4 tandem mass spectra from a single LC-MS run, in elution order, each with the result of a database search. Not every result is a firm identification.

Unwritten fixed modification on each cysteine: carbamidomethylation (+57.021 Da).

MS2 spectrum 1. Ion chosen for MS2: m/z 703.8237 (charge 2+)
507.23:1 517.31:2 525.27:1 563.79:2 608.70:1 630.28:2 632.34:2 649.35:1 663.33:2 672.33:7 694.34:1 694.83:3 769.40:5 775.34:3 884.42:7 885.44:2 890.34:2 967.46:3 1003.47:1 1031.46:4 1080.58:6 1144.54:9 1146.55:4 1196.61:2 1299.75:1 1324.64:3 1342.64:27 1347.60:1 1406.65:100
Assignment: FDLM(+15.99)DHDTLQR [99%]
Formula: C59H91N17O21S; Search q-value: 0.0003
Peak labels:
507.23 1 y8-H2O++
517.31 2 y4
525.27 1 ?
563.79 2 ?
608.70 1 ?
630.28 2 ?
632.34 2 y5
649.35 1 ?
663.33 2 ?
672.33 7 ?
694.34 1 ?
694.83 3 ?
769.40 5 y6
775.34 3 ?
884.42 7 y7
885.44 2 ?
890.34 2 b7
967.46 3 y8-CH4SO
1003.47 1 ?
1031.46 4 y8
1080.58 6 ?
1144.54 9 y9
1146.55 4 ?
1196.61 2 ?
1299.75 1 ?
1324.64 3 ?
1342.64 27 ?
1347.60 1 ?
1406.65 100 p

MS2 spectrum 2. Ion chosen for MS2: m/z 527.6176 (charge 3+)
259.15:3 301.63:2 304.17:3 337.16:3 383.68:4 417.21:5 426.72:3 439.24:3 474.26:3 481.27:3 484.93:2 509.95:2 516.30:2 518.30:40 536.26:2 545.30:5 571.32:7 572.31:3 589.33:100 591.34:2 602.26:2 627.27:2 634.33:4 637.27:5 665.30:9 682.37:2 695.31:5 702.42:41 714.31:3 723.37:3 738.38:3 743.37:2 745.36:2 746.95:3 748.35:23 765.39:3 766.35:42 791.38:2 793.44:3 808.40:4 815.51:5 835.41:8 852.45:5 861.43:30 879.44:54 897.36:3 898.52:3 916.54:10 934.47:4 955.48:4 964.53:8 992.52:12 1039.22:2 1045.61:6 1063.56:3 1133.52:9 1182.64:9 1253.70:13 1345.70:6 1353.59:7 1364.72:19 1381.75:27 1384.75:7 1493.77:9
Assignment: AQQAHETLIATIER [99%]
Formula: C67H113N21O23; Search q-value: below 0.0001
Peak labels:
259.15 3 ?
301.63 2 ?
304.17 3 ?
337.16 3 ?
383.68 4 b7++
417.21 5 ?
426.72 3 ?
439.24 3 ?
474.26 3 ?
481.27 3 ?
484.93 2 ?
509.95 2 ?
516.30 2 ?
518.30 40 y4
536.26 2 b5
545.30 5 ?
571.32 7 y5-H2O
572.31 3 y5-NH3
589.33 100 y5
591.34 2 ?
602.26 2 ?
627.27 2 ?
634.33 4 ?
637.27 5 ?
665.30 9 b6
682.37 2 y12-H2O++
695.31 5 ?
702.42 41 y6
714.31 3 ?
723.37 3 ?
738.38 3 ?
743.37 2 ?
745.36 2 ?
746.95 3 ?
748.35 23 b7-H2O
765.39 3 ?
766.35 42 b7
791.38 2 ?
793.44 3 ?
808.40 4 ?
815.51 5 y7
835.41 8 ?
852.45 5 ?
861.43 30 b8-H2O
879.44 54 b8
897.36 3 ?
898.52 3 ?
916.54 10 y8
934.47 4 ?
955.48 4 ?
964.53 8 a9
992.52 12 b9
1039.22 2 ?
1045.61 6 y9
1063.56 3 b10
1133.52 9 ?
1182.64 9 y10
1253.70 13 y11
1345.70 6 ?
1353.59 7 ?
1364.72 19 y12-NH3
1381.75 27 y12
1384.75 7 ?
1493.77 9 ?

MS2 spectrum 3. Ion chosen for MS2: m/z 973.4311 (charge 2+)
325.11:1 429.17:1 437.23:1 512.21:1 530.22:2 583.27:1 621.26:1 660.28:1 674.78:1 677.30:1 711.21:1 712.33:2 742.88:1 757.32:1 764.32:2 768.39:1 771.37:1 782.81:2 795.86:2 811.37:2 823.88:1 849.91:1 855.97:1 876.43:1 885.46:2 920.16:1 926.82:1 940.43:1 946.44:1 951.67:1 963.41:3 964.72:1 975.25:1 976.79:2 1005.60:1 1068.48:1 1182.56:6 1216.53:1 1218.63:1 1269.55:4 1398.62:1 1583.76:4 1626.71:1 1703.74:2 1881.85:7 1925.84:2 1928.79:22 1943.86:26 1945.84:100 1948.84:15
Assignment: NENATFSNQEVEM(+15.99)AMSK [45%] / NENATFSNQEVEMAM(+15.99)SK [40%]
Peak labels, taking the likeliest candidate:
325.11 1 ?
429.17 1 b4
437.23 1 ?
512.21 1 b5-H2O
530.22 2 b5
583.27 1 y5
621.26 1 ?
660.28 1 b6-NH3
674.78 1 ?
677.30 1 b6
711.21 1 ?
712.33 2 ?
742.88 1 ?
757.32 1 ?
764.32 2 b7
768.39 1 ?
771.37 1 ?
782.81 2 ?
795.86 2 ?
811.37 2 y7
823.88 1 ?
849.91 1 ?
855.97 1 ?
876.43 1 ?
885.46 2 ?
920.16 1 ?
926.82 1 ?
940.43 1 y8
946.44 1 ?
951.67 1 ?
963.41 3 ?
964.72 1 ?
975.25 1 ?
976.79 2 ?
1005.60 1 ?
1068.48 1 y9
1182.56 6 ?
1216.53 1 b11-H2O
1218.63 1 ?
1269.55 4 y11
1398.62 1 y12-H2O
1583.76 4 ?
1626.71 1 ?
1703.74 2 ?
1881.85 7 ?
1925.84 2 ?
1928.79 22 ?
1943.86 26 ?
1945.84 100 p
1948.84 15 ?

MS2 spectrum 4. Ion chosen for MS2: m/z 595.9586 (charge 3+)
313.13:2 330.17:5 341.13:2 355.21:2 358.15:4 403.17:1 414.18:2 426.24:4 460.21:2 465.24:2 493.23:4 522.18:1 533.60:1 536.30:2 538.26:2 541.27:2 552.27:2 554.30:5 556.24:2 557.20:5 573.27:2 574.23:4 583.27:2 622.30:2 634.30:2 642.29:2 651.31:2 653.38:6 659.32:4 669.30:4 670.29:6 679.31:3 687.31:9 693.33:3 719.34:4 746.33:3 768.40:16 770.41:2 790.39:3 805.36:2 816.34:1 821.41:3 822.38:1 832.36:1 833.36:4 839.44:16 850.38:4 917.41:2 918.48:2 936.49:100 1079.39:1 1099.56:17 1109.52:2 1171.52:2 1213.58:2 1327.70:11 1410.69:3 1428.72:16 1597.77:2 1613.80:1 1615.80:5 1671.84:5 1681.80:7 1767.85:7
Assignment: NGWTDLYPADVQAHAK [99%]
Formula: C80H116N22O25; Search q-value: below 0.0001
Peak labels:
313.13 2 ?
330.17 5 int(TDL)
341.13 2 ?
355.21 2 y3
358.15 4 b3
403.17 1 ?
414.18 2 ?
426.24 4 ?
460.21 2 ?
465.24 2 ?
493.23 4 int(TDLY)
522.18 1 ?
533.60 1 ?
536.30 2 ?
538.26 2 ?
541.27 2 ?
552.27 2 ?
554.30 5 y5
556.24 2 ?
557.20 5 b5-NH3
573.27 2 ?
574.23 4 b5
583.27 2 ?
622.30 2 ?
634.30 2 ?
642.29 2 ?
651.31 2 ?
653.38 6 y6
659.32 4 a6
669.30 4 b6-H2O
670.29 6 b6-NH3
679.31 3 ?
687.31 9 b6
693.33 3 ?
719.34 4 ?
746.33 3 ?
768.40 16 y7
770.41 2 ?
790.39 3 ?
805.36 2 ?
816.34 1 ?
821.41 3 ?
822.38 1 a7
832.36 1 b7-H2O
833.36 4 b7-NH3
839.44 16 y8
850.38 4 b7
917.41 2 ?
918.48 2 y9-H2O
936.49 100 y9
1079.39 1 ?
1099.56 17 y10
1109.52 2 ?
1171.52 2 ?
1213.58 2 ?
1327.70 11 ?
1410.69 3 ?
1428.72 16 y13
1597.77 2 y14-NH3
1613.80 1 ?
1615.80 5 ?
1671.84 5 ?
1681.80 7 ?
1767.85 7 ?

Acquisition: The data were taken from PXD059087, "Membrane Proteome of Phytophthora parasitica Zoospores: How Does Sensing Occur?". Taxon: Phytophthora nicotianae. The sample: material: zoospore flagella membrane fraction; time: zoospore stage; medium: V8 liquid medium, then 2% water agar for 7 days, zoospores released in water; extract: membrane-enriched (Mem-PER), SDS-PAGE gel band in-gel tryptic digest. The peptides come from proteins digested with trypsin. Source instrument: timsTOF Pro.